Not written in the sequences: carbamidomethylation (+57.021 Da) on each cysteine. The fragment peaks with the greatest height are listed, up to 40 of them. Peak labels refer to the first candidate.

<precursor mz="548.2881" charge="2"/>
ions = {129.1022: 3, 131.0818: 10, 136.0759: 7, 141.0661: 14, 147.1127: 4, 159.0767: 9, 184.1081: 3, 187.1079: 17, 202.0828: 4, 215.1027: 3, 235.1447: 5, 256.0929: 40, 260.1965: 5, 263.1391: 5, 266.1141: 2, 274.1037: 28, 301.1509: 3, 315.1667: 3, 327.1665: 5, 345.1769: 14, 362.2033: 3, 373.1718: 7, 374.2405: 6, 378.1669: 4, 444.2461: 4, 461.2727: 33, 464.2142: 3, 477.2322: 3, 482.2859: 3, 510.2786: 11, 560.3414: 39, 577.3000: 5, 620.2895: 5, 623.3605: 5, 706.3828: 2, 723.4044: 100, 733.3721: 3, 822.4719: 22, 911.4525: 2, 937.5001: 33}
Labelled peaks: y1-18 (129.10); a2 (131.08); immonium Y (136.08); b2-18 (141.07); y1 (147.11); b2 (159.08); VS internal (187.11); SN internal (202.08); DV internal (215.10); VY-28 internal (235.14); b3-18 (256.09); y2 (260.20); VY internal (263.14); b3 (274.10); VSN internal (301.15); SNL internal (315.17); a4 (345.18); y6^2+ (362.20); b4 (373.17); y3 (374.24); DVY internal (378.17); y4-17 (444.25); y4 (461.27); YVSN internal (464.21); DVYV internal (477.23); y5 (560.34); y6-17 (706.38); y6 (723.40); y7 (822.47); y8 (937.50)
Sequences that fit:
1. GTDVYVSNLK	99%
PTMs: none; Elemental formula: C48H78N12O17; Theoretical neutral mass: 1094.5608 Da; Precursor mass error: +0.8 ppm; Backbone bonds with an ion: 8 of 9; Measured neutral mass: 1094.562 Da; Order not fixed by the main ion series: G1-T2

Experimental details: Organisms in this study: Spodoptera frugiperda and Trichoplusia ni. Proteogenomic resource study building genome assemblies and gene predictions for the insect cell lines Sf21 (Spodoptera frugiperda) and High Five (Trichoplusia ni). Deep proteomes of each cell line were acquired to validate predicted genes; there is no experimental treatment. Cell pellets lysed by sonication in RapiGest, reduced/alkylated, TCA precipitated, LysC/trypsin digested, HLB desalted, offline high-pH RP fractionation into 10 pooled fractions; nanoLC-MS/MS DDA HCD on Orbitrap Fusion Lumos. Sample details: strain: High Five; material: cells; extract: tryptic peptides, high pH reversed-phase prefractionated; method: MaxQuant Andromeda peak list, HCD FTMS. Cleaved with trypsin. Fragments with a clear isotope pattern were recalculated as singly charged ions.